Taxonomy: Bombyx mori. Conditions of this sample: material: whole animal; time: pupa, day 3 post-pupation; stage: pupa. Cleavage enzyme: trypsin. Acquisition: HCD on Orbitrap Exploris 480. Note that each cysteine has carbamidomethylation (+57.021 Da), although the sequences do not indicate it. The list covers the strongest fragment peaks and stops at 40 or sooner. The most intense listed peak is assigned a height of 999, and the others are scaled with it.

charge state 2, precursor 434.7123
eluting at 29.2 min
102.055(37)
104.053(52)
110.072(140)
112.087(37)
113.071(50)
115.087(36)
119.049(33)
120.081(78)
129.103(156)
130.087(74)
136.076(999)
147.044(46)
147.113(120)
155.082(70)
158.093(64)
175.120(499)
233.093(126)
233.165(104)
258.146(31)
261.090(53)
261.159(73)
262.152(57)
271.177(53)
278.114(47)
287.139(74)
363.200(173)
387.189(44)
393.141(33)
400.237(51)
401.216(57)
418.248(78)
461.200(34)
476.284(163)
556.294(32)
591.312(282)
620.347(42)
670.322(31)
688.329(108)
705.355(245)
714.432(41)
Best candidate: YNDLTSR, 99%
Molecular formula: C36H57N11O14
Calculated monoisotopic mass: 867.4086 Da
Intensity explained: 61%
Bond coverage: 6 of 6
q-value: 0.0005
Residues whose order the peaks leave open: none
Interpreted peaks: immonium R-17 at 112.087; immonium Y at 136.076; y1-17 at 158.093; y1 at 175.120; b2-17 at 261.090; y2 at 262.152; b2 at 278.114; y3 at 363.200; b3 at 393.141; y4 at 476.284; y5 at 591.312; y6-17 at 688.329; y6 at 705.355